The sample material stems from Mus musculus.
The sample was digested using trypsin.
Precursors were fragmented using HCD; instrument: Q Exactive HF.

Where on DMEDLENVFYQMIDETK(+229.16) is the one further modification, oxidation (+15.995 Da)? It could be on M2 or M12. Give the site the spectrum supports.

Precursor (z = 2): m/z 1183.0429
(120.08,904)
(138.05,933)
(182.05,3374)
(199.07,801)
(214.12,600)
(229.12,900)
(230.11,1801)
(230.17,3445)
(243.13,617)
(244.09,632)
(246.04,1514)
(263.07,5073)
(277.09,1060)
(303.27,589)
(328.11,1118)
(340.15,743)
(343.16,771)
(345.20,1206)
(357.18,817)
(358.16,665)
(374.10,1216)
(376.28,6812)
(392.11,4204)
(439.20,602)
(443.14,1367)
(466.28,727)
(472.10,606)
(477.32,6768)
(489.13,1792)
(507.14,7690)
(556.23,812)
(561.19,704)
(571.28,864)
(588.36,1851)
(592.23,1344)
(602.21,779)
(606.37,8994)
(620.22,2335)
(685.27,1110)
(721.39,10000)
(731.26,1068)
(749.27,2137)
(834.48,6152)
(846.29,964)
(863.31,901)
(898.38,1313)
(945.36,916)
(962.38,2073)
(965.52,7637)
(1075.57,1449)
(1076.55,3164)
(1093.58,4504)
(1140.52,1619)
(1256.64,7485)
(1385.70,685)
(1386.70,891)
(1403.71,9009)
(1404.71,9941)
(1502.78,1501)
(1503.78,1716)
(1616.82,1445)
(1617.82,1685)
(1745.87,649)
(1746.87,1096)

A fit to b4 at 507.14, y6 at 965.52 and y9 at 1403.71 is obtained with M2 and not with M12. The position is M2, as in DM(+15.99)EDLENVFYQMIDETK(+229.16).

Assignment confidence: 99%
Fragment annotation:
- 120.08: F immonium
- 199.07: b2-CH4SO
- 214.12: internal NV
- 229.12: internal DL
- 230.17: tag ion
- 243.13: internal LE
- 244.09: internal EN
- 263.07: b2
- 277.09: internal M(+15.99)E
- 328.11: b3-CH4SO
- 340.15: internal EDL-H2O
- 343.16: internal ENV
- 357.18: internal LEN
- 358.16: internal EDL
- 374.10: b3-H2O
- 376.28: y1
- 392.11: b3
- 439.20: internal FYQ
- 443.14: b4-CH4SO
- 477.32: y2
- 489.13: b4-H2O
- 507.14: b4
- 556.23: b5-CH4SO
- 588.36: y3-H2O
- 592.23: a5
- 602.21: b5-H2O
- 606.37: y3
- 620.22: b5
- 685.27: b6-CH4SO
- 721.39: y4
- 731.26: b6-H2O
- 749.27: b6
- 834.48: y5
- 846.29: b7-NH3
- 863.31: b7
- 898.38: b8-CH4SO
- 945.36: b8-NH3
- 962.38: b8
- 965.52: y6
- 1075.57: y7-H2O
- 1076.55: y7-NH3
- 1093.58: y7
- 1256.64: y8
- 1385.70: y9-H2O
- 1386.70: y9-H2O 13C
- 1403.71: y9
- 1404.71: y9 13C
- 1502.78: y10
- 1503.78: y10 13C
- 1616.82: y11
- 1617.82: y11 13C
- 1745.87: y12
- 1746.87: y12 13C